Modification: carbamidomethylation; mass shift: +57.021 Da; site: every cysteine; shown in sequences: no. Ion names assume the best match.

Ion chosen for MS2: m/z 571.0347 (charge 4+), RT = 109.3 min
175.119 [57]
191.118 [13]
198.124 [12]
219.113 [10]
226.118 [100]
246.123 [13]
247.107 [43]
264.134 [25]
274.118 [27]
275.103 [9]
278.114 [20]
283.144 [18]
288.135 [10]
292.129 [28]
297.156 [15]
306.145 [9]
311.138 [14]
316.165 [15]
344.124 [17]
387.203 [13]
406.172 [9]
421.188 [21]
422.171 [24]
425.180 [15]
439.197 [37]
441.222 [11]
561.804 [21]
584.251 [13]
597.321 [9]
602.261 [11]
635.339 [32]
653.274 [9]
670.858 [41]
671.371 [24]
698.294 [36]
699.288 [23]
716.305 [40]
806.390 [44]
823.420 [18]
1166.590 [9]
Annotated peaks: {"175.12": "y1", "191.12": "AF-CO internal", "198.12": "PQ-CO internal", "219.11": "AF internal", "226.12": "PQ internal", "264.13": "a2", "274.12": "b2-H2O", "275.10": "b2-NH3", "278.11": "YN internal", "283.14": "YF-CO internal", "288.14": "AFS-H2O internal", "292.13": "b2", "297.16": "PQA internal", "306.15": "AFS internal", "311.14": "YF internal", "421.19": "b3-H2O", "422.17": "b3-NH3", "425.18": "FYN internal", "439.20": "b3", "441.22": "y3", "561.80": "y9²⁺", "584.25": "b4-H2O", "597.32": "y4", "602.26": "b4", "635.34": "y10²⁺", "670.86": "y11²⁺", "698.29": "b5-H2O", "716.31": "b5", "806.39": "y6-NH3", "823.42": "y6"}
ID: QYFYNPQAFSVIPERHER (99%)
PTMs: none; Theoretical neutral mass: 2280.1076 Da; Error: +0.9 ppm; Explained intensity: 81%; Protein's organism: Leishmania tarentolae; Measured neutral mass: 2280.110 Da; Residues whose order the peaks leave open: Q1-Y2, P6-Q7, S10-I12, P13-E14, H16-E17

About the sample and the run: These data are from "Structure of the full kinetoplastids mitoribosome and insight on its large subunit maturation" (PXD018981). The study covers Leishmania tarentolae and Trypanosoma cruzi cruzi. The protein sample was treated with trypsin for digestion. The experiment used Q Exactive as its mass spectrometer.